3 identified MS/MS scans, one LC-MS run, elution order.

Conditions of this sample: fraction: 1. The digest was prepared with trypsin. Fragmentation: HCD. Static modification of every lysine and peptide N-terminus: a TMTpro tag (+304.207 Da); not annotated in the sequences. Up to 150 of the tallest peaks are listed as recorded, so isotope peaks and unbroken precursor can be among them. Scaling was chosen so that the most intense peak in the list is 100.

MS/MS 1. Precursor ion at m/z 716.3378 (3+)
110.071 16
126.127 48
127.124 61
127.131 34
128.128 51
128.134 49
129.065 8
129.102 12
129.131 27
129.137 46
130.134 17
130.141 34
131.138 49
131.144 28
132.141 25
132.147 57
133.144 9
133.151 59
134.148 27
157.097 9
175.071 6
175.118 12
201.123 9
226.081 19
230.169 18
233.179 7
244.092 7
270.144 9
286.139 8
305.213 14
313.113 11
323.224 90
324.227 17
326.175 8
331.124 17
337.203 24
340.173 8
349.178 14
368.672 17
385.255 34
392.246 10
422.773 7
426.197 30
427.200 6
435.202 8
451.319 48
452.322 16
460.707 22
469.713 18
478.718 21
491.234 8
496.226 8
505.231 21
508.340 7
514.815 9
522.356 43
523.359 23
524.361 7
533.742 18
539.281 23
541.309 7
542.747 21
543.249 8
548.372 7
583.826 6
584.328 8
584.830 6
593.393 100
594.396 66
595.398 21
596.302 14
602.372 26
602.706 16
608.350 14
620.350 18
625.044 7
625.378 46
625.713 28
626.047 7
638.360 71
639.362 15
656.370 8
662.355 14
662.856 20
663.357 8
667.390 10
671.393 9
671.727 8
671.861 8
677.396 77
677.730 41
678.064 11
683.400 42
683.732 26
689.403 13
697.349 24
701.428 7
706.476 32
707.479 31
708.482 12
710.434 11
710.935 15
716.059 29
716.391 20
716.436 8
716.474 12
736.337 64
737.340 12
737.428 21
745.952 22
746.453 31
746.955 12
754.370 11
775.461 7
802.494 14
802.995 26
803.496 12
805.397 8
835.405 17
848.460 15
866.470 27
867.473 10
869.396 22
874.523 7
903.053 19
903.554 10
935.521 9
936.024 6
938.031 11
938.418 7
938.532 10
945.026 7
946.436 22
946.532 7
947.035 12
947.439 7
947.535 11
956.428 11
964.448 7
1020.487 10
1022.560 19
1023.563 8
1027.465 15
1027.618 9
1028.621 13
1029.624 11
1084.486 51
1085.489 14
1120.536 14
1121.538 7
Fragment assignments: reporter ion (126.13), reporter ion (127.12), reporter ion (127.13), reporter ion (128.13), reporter ion (128.13), reporter ion (129.13), reporter ion (129.14), reporter ion (130.13), reporter ion (130.14), reporter ion (131.14), reporter ion (131.14), reporter ion (132.14), reporter ion (132.15), reporter ion (133.14), reporter ion (133.15), reporter ion (134.15), y1 (175.12), int GVE (286.14), tag ion (305.21), int GTGD (331.12), y6^2+ (368.67), y3 (385.26), b1 (392.25), b2 (539.28), y5-H3PO4 (541.31), b3 (596.30), y6-H3PO4 (638.36), y6-H3PO4 M+1 (639.36), b4 (697.35), y6 (736.34), y6 M+1 (737.34), y7-H3PO4 (737.43), b5 (754.37), b6-CH4SO (805.40), y7 (835.41), y8-H3PO4 (866.47), y8-H3PO4 M+1 (867.47), b6 (869.40), b7-H2O (938.42), y8-H2O (946.44), y8-H2O M+1 (947.44), b7 (956.43), y8 (964.45), b9-CH4SO (1020.49), y10-H3PO4 (1022.56), y10-H3PO4 M+1 (1023.56), b8 (1027.47), b9 (1084.49), b9 M+1 (1085.49), y10 (1120.54), y10 M+1 (1121.54)
Possible peptides:
- SM(+15.99)GTGDSAGVEVPSS(+79.97)PLR: 85%
- SM(+15.99)GTGDSAGVEVPS(+79.97)SPLR: 10%
Formula: C79[13C]7H145N22[15N]2O35PS
Monoisotopic mass: 2145.9938 Da
Cleavages seen: 14 of 17

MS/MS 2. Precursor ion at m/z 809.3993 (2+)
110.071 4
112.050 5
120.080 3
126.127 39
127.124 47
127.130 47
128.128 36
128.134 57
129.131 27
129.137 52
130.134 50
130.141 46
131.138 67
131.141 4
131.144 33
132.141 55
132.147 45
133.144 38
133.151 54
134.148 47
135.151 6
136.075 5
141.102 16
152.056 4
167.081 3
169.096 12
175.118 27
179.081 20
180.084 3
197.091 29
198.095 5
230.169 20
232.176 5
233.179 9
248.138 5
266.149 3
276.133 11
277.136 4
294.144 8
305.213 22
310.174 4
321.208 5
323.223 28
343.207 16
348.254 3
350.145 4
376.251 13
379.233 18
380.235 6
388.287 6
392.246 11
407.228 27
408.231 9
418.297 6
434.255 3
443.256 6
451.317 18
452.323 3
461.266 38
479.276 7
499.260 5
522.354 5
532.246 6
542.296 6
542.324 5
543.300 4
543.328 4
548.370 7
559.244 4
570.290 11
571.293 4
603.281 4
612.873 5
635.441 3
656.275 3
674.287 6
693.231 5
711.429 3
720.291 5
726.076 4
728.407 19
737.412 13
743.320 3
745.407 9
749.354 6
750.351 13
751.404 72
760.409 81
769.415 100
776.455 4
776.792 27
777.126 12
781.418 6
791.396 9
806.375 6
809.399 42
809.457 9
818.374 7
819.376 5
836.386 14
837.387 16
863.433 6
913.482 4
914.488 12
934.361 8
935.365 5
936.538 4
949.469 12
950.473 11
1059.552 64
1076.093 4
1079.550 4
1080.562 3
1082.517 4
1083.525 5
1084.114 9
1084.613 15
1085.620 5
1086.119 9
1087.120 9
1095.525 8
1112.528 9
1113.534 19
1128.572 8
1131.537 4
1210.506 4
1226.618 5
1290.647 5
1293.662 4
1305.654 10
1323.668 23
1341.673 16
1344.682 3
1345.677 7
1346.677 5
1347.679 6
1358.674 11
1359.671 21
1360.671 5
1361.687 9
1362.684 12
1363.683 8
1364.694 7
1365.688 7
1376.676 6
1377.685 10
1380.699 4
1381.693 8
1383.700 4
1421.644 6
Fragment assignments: imm. F (120.08), reporter ion (126.13), reporter ion (127.12), reporter ion (127.13), reporter ion (128.13), reporter ion (128.13), reporter ion (129.13), reporter ion (129.14), reporter ion (130.13), reporter ion (130.14), reporter ion (131.14), reporter ion (131.14), reporter ion (131.14), reporter ion (132.14), reporter ion (132.15), reporter ion (133.14), reporter ion (133.15), reporter ion (134.15), reporter ion (135.15), y1 (175.12), int FAG (276.13), int FAG M+1 (277.14), tag ion (305.21), b1 (392.25), b2-H3PO4 (461.27), y5 (532.25), b2 (559.24), y6 (603.28), y7 (750.35), precursor-H3PO4^2+ (760.41), precursor^2+ (809.40), y8 (863.43), y10 (1059.55), y11-H3PO4 (1128.57)
Possible peptides:
- SS(+79.97)PVIFAGGQDR: 99%
Formula: C61[13C]7H110N17[15N]2O24P
Monoisotopic mass: 1616.7884 Da
Cleavages seen: 7 of 11
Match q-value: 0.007

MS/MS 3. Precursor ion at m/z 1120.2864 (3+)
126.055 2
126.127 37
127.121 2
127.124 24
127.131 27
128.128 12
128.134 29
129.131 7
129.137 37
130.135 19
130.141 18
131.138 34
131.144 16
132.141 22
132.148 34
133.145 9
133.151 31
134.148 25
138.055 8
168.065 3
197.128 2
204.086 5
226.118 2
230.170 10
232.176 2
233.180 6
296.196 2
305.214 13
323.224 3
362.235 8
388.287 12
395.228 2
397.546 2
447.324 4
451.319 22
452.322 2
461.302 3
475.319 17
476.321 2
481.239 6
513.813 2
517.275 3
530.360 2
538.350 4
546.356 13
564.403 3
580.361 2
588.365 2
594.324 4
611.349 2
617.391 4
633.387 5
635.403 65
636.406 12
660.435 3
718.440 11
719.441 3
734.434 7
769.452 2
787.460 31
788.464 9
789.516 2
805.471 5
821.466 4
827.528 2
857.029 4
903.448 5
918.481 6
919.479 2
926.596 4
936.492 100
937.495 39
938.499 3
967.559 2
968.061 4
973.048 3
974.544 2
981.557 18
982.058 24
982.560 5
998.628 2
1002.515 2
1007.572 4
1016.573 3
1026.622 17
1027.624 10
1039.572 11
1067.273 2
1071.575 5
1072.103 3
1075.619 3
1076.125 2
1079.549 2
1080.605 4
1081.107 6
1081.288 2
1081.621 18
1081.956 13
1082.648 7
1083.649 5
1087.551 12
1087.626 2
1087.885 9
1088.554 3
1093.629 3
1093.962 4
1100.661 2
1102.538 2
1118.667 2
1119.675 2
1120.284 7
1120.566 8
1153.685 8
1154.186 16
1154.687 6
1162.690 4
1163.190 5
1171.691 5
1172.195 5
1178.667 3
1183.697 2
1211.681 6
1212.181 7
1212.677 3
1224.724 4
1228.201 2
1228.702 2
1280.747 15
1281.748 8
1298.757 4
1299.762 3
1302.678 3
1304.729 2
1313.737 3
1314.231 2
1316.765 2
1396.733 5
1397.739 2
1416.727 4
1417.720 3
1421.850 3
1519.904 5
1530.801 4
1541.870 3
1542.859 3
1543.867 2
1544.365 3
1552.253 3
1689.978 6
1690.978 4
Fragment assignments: reporter ion (126.13), reporter ion (127.12), reporter ion (127.12), reporter ion (127.13), reporter ion (128.13), reporter ion (128.13), reporter ion (129.13), reporter ion (129.14), reporter ion (130.14), reporter ion (130.14), reporter ion (131.14), reporter ion (131.14), reporter ion (132.14), reporter ion (132.15), reporter ion (133.15), reporter ion (133.15), reporter ion (134.15), int PV (197.13), int PVV (296.20), tag ion (305.21), b1 (362.24), int PTPV (395.23), a2 (447.32), y1 (451.32), y1 M+1 (452.32), b2 (475.32), b2 M+1 (476.32), int PPTAN (481.24), int KP (530.36), y2 (538.35), b3 (546.36), int PPTANI (594.32), y3-H2O (617.39), b4 (633.39), y3 (635.40), y3 M+1 (636.41), int NIK (660.44), y4-H3PO4 (718.44), y4-H3PO4 M+1 (719.44), b5 (734.43), y5-H3PO4 (805.47), b6 (821.47), y5 (903.45), b7-H2O (918.48), b7-H2O M+1 (919.48), b7 (936.49), b7 M+1 (937.50), b7 M+2 (938.50), b14-NH3^2+ (973.05), b14^2+ (981.56), b14^2+ M+1 (982.06), b14^2+ M+2 (982.56), y6 (1002.52), b16-NH3^2+ (1072.10), b16^2+ (1080.61), b16^2+ M+1 (1081.11), y8-H3PO4 (1100.66), y17-H3PO4^2+ (1162.69), y17-H3PO4^2+ M+1 (1163.19), b18^2+ (1178.67), y17^2+ (1211.68), y17^2+ M+1 (1212.18), y17^2+ M+2 (1212.68), b19^2+ (1228.20), b19^2+ M+1 (1228.70), y10-H3PO4 (1298.76), y10-H3PO4 M+1 (1299.76), b11 (1302.68), y10 (1396.73), y10 M+1 (1397.74), b12 (1416.73), b12 M+1 (1417.72)
Possible peptides:
- GIASTSDPPTANIKPTPVVST(+79.97)PSK picked at isotope +1: 95%
- GIASTSDPPTANIKPTPVVS(+79.97)TPSK picked at isotope +1: 5%
Formula: C127[13C]21H249N30[15N]6O48P
Monoisotopic mass: 3356.8414 Da
Cleavages seen: 16 of 23